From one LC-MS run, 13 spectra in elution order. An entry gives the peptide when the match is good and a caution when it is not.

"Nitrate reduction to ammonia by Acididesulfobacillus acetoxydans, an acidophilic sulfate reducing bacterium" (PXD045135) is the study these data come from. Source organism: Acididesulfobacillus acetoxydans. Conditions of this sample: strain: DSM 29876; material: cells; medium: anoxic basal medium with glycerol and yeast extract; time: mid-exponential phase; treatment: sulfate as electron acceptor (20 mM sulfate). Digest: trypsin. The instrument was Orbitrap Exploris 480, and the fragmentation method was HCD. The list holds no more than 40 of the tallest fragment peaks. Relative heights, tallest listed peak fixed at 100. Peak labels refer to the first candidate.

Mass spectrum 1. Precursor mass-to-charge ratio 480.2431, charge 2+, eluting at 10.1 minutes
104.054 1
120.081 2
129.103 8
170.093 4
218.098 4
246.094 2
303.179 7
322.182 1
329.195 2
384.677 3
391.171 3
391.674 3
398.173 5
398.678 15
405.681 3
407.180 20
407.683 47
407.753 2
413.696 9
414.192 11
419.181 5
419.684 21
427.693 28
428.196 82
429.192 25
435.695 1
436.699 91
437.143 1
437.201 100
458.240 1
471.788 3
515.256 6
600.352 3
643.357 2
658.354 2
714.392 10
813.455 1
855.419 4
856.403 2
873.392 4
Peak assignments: 329.195 -> y3 | 600.352 -> y6 | 714.392 -> y7 | 246.094 -> b2 | 218.098 -> a2 | 104.054 -> imm. M
Match: NMNGTLGPR, 0.90
PTMs: none | Neutral mass: 958.472 Da
Likely also present: FGIKPDQR (2+, m/z 480.77): 303.179 -> y2 | 515.256 -> y4 | 643.357 -> y5 | 658.354 -> b6 | 813.455 -> y7

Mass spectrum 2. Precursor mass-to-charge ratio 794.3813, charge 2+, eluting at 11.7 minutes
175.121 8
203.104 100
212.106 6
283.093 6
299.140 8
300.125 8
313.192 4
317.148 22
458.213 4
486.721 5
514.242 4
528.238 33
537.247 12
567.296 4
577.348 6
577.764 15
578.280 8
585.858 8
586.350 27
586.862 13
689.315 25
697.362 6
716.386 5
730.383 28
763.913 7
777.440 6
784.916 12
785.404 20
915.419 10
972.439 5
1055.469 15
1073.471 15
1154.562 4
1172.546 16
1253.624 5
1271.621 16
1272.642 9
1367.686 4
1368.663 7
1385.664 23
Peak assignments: 203.104 -> y2 | 317.148 -> y3 | 689.315 -> b7 | 915.419 -> b9 | 458.213 -> b9++ | 972.439 -> b10 | 486.721 -> b10++ | 1073.471 -> b11 | 537.247 -> b11++ | 1172.546 -> b12 | 1271.621 -> b13 | 1385.664 -> b14 | 299.140 -> y3-H2O | 300.125 -> y3-NH3 | 212.106 -> b3-H2O | 1055.469 -> b11-H2O | 528.238 -> b11-H2O++ | 1154.562 -> b12-H2O | 577.764 -> b12-H2O++ | 1253.624 -> b13-H2O | 1368.663 -> b14-NH3
Match: TGAKDTDPEGTVVNPS, 0.90
PTMs: none | Neutral mass: 1586.748 Da

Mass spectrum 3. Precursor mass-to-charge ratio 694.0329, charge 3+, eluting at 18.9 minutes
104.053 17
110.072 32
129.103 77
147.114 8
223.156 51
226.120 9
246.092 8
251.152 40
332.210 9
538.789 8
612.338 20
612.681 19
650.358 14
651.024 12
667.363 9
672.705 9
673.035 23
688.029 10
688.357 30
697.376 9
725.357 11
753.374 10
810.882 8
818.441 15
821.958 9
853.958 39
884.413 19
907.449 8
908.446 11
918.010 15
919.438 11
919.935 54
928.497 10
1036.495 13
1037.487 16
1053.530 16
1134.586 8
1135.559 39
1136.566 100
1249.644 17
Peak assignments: 147.114 -> y1 | 725.357 -> y6 | 1053.530 -> y9 | 697.376 -> y13++ | 818.441 -> y15++ | 853.958 -> y16++ | 918.010 -> y17++ | 612.338 -> y17+++ | 650.358 -> y18+++ | 246.092 -> b2 | 928.497 -> b9 | 129.103 -> y1-H2O | 1036.495 -> y9-NH3 | 1134.586 -> y10-H2O | 821.958 -> y16-CH4SO++ | 672.705 -> precursor-CH4SO+++ | 688.029 -> precursor-H2O+++ | 688.357 -> precursor-NH3+++ | 104.053 -> imm. M
Match: MNKAELVAAVAEKTDM[+15.9949]SKK, 0.90
PTMs: oxidation on M16 | Neutral mass: 2079.077 Da

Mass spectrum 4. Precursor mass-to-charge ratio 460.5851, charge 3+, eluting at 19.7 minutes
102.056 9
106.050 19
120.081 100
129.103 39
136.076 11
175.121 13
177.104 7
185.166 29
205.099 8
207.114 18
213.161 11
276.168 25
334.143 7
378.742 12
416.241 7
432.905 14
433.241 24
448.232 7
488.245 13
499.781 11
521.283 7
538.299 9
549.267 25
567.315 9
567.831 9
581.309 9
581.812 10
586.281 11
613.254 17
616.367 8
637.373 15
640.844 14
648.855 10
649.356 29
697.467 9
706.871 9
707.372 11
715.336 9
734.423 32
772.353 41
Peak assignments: 106.050 -> y1 | 538.299 -> y4 | 637.373 -> y5 | 734.423 -> y6 | 416.241 -> y7++ | 549.267 -> b5 | 499.781 -> b9++ | 581.309 -> b10++ | 207.114 -> a2 | 102.056 -> imm. E | 120.081 -> imm. F | 136.076 -> imm. Y | 581.812 -> b10++ 13C
Match: SFKGEPPVRYLS, 0.99
PTMs: none | Neutral mass: 1378.733 Da

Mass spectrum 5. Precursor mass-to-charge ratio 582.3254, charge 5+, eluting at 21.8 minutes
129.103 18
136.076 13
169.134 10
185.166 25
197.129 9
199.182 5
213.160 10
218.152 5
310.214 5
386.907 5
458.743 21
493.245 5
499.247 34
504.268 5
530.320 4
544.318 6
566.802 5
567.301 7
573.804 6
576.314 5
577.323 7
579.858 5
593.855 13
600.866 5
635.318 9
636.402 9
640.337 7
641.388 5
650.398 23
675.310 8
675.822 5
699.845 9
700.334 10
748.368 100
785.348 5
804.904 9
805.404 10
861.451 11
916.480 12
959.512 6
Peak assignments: 218.152 -> y2 | 635.318 -> y11++ | 699.845 -> y12++ | 748.368 -> y13++ | 499.247 -> y13+++ | 804.904 -> y14++ | 861.451 -> y15++ | 959.512 -> y17++ | 213.160 -> b2 | 544.318 -> b11++ | 593.855 -> b12++ | 650.398 -> b13++ | 129.103 -> y1-H2O | 641.388 -> b13-H2O++ | 185.166 -> a2 | 169.134 -> internal PV-CO | 197.129 -> internal PV | 310.214 -> internal PVL | 136.076 -> imm. Y | 805.404 -> y14++ 13C
Match: LVSPHGGKLTPVLLPESERADYMAKAK, 0.90
PTMs: none | Neutral mass: 2906.591 Da

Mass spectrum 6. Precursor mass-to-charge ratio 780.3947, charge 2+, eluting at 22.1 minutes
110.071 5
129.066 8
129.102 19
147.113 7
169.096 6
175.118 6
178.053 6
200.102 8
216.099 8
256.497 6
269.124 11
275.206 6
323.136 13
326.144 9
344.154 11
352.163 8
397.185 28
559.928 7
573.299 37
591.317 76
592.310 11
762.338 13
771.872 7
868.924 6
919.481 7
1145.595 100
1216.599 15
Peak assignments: 147.113 -> y1 | 591.317 -> y5 | 919.481 -> y8 | 1145.595 -> y10 | 573.299 -> y10++ | 1216.599 -> y11 | 129.066 -> b2 | 200.102 -> b3 | 344.154 -> b5 | 129.102 -> y1-H2O | 326.144 -> b5-H2O | 397.185 -> b6-H2O | 771.872 -> precursor-NH3++ | 169.096 -> internal AP | 216.099 -> internal NT
Match: GAAGSAPENTLPAFEK, 0.90
PTMs: none | Neutral mass: 1558.775 Da

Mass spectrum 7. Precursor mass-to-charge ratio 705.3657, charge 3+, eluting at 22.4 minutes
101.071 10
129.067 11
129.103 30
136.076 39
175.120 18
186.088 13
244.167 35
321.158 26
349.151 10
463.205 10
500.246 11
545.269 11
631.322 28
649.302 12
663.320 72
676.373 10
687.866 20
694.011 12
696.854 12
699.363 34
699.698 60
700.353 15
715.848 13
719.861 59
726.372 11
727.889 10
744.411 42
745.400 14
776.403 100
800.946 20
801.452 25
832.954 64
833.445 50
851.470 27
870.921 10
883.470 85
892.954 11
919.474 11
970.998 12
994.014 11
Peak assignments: 175.120 -> y1 | 663.320 -> y10++ | 719.861 -> y11++ | 776.403 -> y12++ | 832.954 -> y13++ | 883.470 -> y14++ | 129.067 -> b2 | 186.088 -> b3 | 349.151 -> b4 | 676.373 -> b7 | 631.322 -> y10-CH4SO++ | 687.866 -> y11-CH4SO++ | 800.946 -> y13-CH4SO++ | 851.470 -> y14-CH4SO++ | 545.269 -> b6-H2O | 101.071 -> a2 | 321.158 -> a4 | 699.363 -> precursor-H2O+++ | 699.698 -> precursor-NH3+++ | 136.076 -> imm. Y | 801.452 -> y13-CH4SO++ 13C
Match: AGGYTLLLPKEDRNYM[+15.9949]TR, 0.90
PTMs: oxidation on M16 | Neutral mass: 2113.075 Da

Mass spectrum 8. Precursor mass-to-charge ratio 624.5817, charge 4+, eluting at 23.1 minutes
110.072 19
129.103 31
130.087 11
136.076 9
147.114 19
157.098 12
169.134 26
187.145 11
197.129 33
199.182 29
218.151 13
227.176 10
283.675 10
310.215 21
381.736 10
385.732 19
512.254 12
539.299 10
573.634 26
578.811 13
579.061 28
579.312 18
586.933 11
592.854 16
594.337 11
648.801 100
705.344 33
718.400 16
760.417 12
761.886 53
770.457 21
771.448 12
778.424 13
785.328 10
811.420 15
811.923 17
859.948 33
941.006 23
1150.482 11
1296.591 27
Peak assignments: 770.457 -> y7 | 385.732 -> y7++ | 941.006 -> y18++ | 227.176 -> b2 | 199.182 -> a2
Match: IIGDESPMTARPADSLAPGLEKAR, 0.60; else other, 0.40
Neutral mass: 2494.298 Da

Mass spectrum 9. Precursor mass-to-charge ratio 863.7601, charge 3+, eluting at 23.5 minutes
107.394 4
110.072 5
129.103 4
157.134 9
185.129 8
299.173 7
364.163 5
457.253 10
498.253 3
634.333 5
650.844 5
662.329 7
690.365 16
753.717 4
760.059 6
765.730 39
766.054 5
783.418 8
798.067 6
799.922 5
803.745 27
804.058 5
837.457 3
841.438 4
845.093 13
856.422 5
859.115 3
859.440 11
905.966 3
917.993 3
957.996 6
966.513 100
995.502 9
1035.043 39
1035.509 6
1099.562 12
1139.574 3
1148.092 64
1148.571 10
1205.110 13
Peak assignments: 457.253 -> y4 | 856.422 -> y8
Match: SASRVNGVISM[+15.9949]GGMGAELGQDVPQGR, 0.30; else SASRVNGVISMGGM[+15.9949]GAELGQDVPQGR, 0.30; else other, 0.40
Localization is not certain.
Neutral mass: 2588.258 Da

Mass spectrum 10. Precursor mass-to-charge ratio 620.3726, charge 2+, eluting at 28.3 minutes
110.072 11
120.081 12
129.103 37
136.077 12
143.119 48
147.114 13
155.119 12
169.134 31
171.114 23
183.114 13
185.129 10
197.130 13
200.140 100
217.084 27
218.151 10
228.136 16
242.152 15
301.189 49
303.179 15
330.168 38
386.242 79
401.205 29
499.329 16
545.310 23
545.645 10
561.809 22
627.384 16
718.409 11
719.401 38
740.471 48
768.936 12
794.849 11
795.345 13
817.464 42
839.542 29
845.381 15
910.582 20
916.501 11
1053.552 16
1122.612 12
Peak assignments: 147.114 -> y1 | 218.151 -> y2 | 386.242 -> y4 | 499.329 -> y5 | 627.384 -> y6 | 740.471 -> y7 | 839.542 -> y8 | 910.582 -> y9 | 217.084 -> b2 | 330.168 -> b3 | 401.205 -> b4 | 129.103 -> y1-H2O | 200.140 -> y2-H2O
Match: TDLAVLQIPAAK, 0.99
PTMs: none | Neutral mass: 1238.731 Da

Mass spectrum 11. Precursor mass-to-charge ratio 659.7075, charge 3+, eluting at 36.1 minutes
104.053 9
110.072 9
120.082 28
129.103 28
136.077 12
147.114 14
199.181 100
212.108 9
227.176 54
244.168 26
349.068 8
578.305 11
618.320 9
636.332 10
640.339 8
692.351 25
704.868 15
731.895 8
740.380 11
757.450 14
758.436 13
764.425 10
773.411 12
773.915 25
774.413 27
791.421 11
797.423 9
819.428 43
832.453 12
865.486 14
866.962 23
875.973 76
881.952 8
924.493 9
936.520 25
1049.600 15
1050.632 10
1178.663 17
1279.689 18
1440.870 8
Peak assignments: 147.114 -> y1 | 636.332 -> y6 | 764.425 -> y7 | 865.486 -> y8 | 936.520 -> y9 | 1049.600 -> y10 | 1178.663 -> y11 | 1279.689 -> y12 | 640.339 -> y12++ | 704.868 -> y13++ | 740.380 -> y14++ | 819.428 -> y16++ | 875.973 -> y17++ | 227.176 -> b2 | 129.103 -> y1-H2O | 618.320 -> y6-H2O | 866.962 -> y17-H2O++ | 199.181 -> a2 | 120.082 -> imm. F
Match: IILGTAETEIATKFAEAAK, 0.99
PTMs: none | Neutral mass: 1976.101 Da

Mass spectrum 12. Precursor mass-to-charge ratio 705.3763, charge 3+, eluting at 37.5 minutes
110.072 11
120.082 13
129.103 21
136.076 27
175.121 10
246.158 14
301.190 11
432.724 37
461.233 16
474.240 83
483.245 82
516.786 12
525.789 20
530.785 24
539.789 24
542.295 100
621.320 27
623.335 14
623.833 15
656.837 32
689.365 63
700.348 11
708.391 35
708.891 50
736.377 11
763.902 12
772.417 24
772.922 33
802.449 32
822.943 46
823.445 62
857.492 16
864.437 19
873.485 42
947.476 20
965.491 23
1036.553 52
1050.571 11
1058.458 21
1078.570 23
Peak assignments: 301.190 -> y3 | 542.295 -> y6 | 689.365 -> y7 | 802.449 -> y8 | 873.485 -> y9 | 1036.553 -> y10 | 736.377 -> b6 | 864.437 -> b7 | 432.724 -> b7++ | 965.491 -> b8 | 483.245 -> b8++ | 1078.570 -> b9 | 539.789 -> b9++ | 621.320 -> b10++ | 656.837 -> b11++ | 129.103 -> y1-H2O | 947.476 -> b8-H2O | 474.240 -> b8-H2O++ | 530.785 -> b9-H2O++ | 1050.571 -> a9 | 110.072 -> imm. H | 120.082 -> imm. F | 136.076 -> imm. Y
Match: DVHRDLQTIYALFPSGPGK, 0.99
PTMs: none | Neutral mass: 2113.107 Da

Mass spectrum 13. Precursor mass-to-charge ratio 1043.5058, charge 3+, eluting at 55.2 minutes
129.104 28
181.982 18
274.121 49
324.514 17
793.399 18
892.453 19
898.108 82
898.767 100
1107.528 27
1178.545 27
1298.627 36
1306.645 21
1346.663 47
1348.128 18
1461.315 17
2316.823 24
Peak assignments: 1107.528 -> y10 | 1178.545 -> y11 | 1306.645 -> y12 | 1346.663 -> y25++ | 898.108 -> y25+++ | 274.121 -> b2
Match: SWYPPFSTGSSTYFTIKAGAEMTSQEVR, 0.60; else other, 0.40
Neutral mass: 3127.496 Da